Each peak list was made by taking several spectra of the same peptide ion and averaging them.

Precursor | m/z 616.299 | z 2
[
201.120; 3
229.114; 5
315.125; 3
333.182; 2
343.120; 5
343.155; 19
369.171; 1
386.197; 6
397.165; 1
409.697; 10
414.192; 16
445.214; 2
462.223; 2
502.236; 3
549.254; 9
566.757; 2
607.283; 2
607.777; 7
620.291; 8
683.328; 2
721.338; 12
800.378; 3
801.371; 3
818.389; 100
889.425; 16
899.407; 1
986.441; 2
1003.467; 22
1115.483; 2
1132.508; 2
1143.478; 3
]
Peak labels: 333.182 y3 +ASR | 462.223 y4 +E | 549.254 y5 +S | 620.291 y6 +A | 721.338 y7 +T | 818.389 y8 +P | 409.697 y8++ | 889.425 y9 +A | 445.214 y9++ | 1003.467 y10 +N | 502.236 y10++ | 1132.508 y11 +E | 566.757 y11++ | 229.114 b2 +VE | 343.155 b3 +N | 414.192 b4 +A | 683.328 b7 +PTA | 899.407 b9 +SE | 800.378 y8-H2O | 801.371 y8-NH3 | 986.441 y10-NH3 | 1115.483 y11-NH3 | 397.165 b4-NH3 | 201.120 a2 | 386.197 a4 | 607.283 precursor-H2O++ | 607.777 precursor-NH3++ | 315.125 internal ENA
Candidate: VENAPTASEASR
Posterior probability: 99%
Modifications: none
Chemical formula: C49H82N16O21
Calculated mass: 1230.5840 Da
Intensity explained: 96%
Order taken from the database: A10-R12

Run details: In terms of species, the sample is from Zea mays. Fragmented by CID.